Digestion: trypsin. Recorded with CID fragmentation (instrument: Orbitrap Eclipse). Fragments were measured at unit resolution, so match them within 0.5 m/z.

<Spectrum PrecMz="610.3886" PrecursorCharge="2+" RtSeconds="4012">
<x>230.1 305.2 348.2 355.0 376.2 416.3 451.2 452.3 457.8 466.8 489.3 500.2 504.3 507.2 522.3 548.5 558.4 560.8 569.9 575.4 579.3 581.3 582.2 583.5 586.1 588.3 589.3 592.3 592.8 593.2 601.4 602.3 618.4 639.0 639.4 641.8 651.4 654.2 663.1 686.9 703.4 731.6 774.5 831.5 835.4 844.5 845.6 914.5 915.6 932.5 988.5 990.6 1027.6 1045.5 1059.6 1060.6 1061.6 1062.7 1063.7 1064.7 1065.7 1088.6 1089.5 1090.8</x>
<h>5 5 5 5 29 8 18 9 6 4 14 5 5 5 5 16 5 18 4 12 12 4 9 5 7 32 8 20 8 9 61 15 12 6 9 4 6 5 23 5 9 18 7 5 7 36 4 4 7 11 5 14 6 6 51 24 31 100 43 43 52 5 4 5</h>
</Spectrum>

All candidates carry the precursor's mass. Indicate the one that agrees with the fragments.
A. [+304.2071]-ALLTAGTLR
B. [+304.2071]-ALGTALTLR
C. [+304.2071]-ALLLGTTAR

Option A, [+304.2071]-ALLTAGTLR. For the b and y ions, the match counts are 11 for A, 7 for B and 7 for C.

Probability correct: 0.99
Identified fragments:
348.2 a1
376.2 b1
489.3 b2
500.2 y5-NH3
601.4 precursor-H2O(2+)
618.4 y6
703.4 b4
731.6 y7
774.5 b5
831.5 b6
844.5 y8
845.6 y8 M+1
914.5 b7-H2O
932.5 b7
1027.6 b8-H2O
1045.5 b8